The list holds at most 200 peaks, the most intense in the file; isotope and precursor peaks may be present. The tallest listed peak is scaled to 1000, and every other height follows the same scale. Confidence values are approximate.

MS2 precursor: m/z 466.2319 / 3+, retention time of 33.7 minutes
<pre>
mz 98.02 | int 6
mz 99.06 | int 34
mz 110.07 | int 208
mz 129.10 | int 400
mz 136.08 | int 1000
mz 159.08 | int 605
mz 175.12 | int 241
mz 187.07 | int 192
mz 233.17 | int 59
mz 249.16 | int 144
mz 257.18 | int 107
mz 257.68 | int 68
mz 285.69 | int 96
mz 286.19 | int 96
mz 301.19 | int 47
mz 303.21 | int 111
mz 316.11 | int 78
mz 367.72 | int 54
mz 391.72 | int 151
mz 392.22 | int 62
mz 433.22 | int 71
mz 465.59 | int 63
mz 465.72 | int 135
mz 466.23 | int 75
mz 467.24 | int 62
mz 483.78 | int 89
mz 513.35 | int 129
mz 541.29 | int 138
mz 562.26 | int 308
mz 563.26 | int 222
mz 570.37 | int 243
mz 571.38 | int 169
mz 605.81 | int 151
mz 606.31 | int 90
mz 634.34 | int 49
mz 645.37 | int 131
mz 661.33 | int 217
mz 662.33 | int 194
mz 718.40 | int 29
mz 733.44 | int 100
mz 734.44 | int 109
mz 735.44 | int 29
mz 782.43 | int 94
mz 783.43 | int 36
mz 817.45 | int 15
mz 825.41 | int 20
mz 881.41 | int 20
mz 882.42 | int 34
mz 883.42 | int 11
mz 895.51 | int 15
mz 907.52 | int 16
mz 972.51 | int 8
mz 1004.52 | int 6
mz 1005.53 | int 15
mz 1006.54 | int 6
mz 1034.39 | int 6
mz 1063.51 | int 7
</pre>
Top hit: DAEDALHNLDRK - secure
Modified residues: none
Monoisotopic mass: 1395.6743 Da
Mass error: -0.3 ppm
Share of listed intensity explained: 40%
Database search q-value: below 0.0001
Source protein: Serine/arginine-rich splicing factor 10 (Srsf10, Q9R0U0)
Location: 63-74
Precursor neutral mass: 1395.674 Da
Residues the ladder does not order: D1-A2, N8-D10, R11-K12
Peak assignments:
mz,ion
110.07,imm. H
129.10,y1-H2O
159.08,a2
187.07,b2
286.19,y2-NH3
303.21,y2
316.11,b3
391.72,y6++
392.22,y6++ isotope
466.23,precursor+++
483.78,y8++
541.29,y9++
605.81,y10++
606.31,y10++ isotope
645.37,y5
782.43,y6
783.43,y6 isotope
895.51,y7

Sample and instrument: Sample species: Mus musculus. The sample: material: nuclear extract; extract: GFP-trap immunoprecipitate. Protease for the digest: trypsin. Spectra from Q Exactive HF-X, fragmentation method HCD.